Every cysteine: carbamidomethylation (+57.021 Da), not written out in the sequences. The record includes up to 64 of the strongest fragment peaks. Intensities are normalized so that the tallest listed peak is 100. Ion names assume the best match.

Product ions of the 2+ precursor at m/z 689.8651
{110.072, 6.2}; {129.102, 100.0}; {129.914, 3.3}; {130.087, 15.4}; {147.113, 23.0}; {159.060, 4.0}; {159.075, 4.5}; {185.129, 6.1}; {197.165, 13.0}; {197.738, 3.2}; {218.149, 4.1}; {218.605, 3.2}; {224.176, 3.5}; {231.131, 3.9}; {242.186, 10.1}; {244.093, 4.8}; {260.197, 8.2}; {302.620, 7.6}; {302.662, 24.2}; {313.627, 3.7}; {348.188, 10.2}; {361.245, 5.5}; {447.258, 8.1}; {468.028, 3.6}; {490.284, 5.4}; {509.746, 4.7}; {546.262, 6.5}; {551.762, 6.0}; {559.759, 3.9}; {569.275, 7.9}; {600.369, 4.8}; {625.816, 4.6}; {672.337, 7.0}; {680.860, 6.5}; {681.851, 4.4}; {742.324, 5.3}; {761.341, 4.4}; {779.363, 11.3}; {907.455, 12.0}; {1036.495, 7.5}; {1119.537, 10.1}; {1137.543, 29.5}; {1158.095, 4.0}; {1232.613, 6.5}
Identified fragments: {"y(1) +K": 147.113, "y(2) +I": 260.197, "y(3) +T": 361.245, "y(4) +E": 490.284, "y(6) +CE": 779.363, "y(7) +K": 907.455, "y(8) +E": 1036.495, "y(9) +T": 1137.543, "y(9)++": 569.275, "y(10)++ +I": 625.816, "b(2) +KI": 242.186, "b(5) +TEK": 600.369, "b(8)++ +CEE": 509.746, "b(9) +T": 1119.537, "b(10) +I": 1232.613, "y(1)-H2O": 129.102, "y(1)-NH3": 130.087, "y(6)-H2O": 761.341, "b(2)-H2O": 224.176, "b(9)-NH3++": 551.762, "parent-H2O++": 680.860}
Candidate peptides:
1. KITEKCEETIK (0.99)
PTMs: only the fixed ones
Formula: C58H103N15O21S
Protein match: Heat shock 70 kDa protein 4 (EmuJ_001085400, A0A068YEZ5)
Position in protein: 570-580
Residues whose order the peaks leave open: C6-E7

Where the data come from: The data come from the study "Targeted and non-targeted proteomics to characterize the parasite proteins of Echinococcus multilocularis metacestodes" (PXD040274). Origin (species): Echinococcus multilocularis. Conditions of this sample: material: metacestode vesicle tissue; method: nanoLC C18, Q Exactive, data-dependent label-free. Digestion enzyme: trypsin. Fragmented by HCD.